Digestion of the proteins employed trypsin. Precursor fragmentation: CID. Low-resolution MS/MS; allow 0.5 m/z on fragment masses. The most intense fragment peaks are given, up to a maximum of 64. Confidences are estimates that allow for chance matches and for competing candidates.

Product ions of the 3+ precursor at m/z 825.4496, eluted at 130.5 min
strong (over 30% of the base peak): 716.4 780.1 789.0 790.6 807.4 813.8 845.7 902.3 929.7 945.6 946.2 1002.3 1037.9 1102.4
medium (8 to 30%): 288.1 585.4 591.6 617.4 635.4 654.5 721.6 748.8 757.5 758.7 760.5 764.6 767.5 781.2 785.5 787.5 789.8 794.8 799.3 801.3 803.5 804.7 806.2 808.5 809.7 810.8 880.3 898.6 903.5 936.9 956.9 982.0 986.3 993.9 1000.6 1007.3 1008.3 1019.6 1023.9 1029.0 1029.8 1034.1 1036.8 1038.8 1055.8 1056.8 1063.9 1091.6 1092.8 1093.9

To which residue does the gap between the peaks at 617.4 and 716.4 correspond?
Difference 99.0, in line with valine (V) (residue mass 99.1).

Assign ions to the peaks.
y2+ (288.1); b6+ (585.4); y5+ (617.4); y6+ (716.4); b8-H2O+ (767.5); b8+ (785.5); y13++ (789.0); y14++ (845.7); b16++ (880.3); b9+ (898.6); y15++ (902.3); b17++ (929.7); y16++ (945.6); b18++ (986.3); y17++ (1002.3); b19++ (1036.8); y18++ (1037.9); y9+ (1055.8); y9+ isotope (1056.8); y19++ (1102.4)

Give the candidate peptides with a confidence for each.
{"DGVEALSLIQQHQPELVITDIR": 0.99}